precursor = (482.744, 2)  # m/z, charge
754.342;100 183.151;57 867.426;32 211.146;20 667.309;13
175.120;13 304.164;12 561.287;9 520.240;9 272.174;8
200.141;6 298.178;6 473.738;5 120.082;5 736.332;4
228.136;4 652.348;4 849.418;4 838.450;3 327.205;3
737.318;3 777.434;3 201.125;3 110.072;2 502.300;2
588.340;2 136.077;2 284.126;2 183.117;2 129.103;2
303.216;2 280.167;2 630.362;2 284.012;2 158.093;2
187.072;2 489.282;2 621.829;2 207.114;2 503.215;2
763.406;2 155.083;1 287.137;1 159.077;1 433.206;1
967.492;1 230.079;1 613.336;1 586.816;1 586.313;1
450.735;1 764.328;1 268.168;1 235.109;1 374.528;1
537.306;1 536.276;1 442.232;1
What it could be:
#1 PLSFSEER	0.99
Molecular formula: C42H65N11O15 | Calculated mass: 963.4662 Da | Bonds covered: 7 of 7 | Protein's organism: Homo sapiens | Neutral mass: 963.473 Da
Ions assigned: y1 = 175.120; y2 = 304.164; y3 = 433.206; y4 = 520.240; y5 = 667.309; y6 = 754.342; y7 = 867.426; b2 = 211.146; b3 = 298.178; y1-NH3 = 158.093; y2-NH3 = 287.137; y4-NH3 = 503.215; y6-H2O = 736.332; y6-NH3 = 737.318; y7-H2O = 849.418; b3-H2O = 280.167; a2 = 183.151; precursor-H2O^2 = 473.738; internal LS = 201.125; internal SF-CO = 207.114; internal SF = 235.109; imm(F) = 120.082

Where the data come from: The biological source of the sample is Homo sapiens. The experiment used HCD for fragmentation.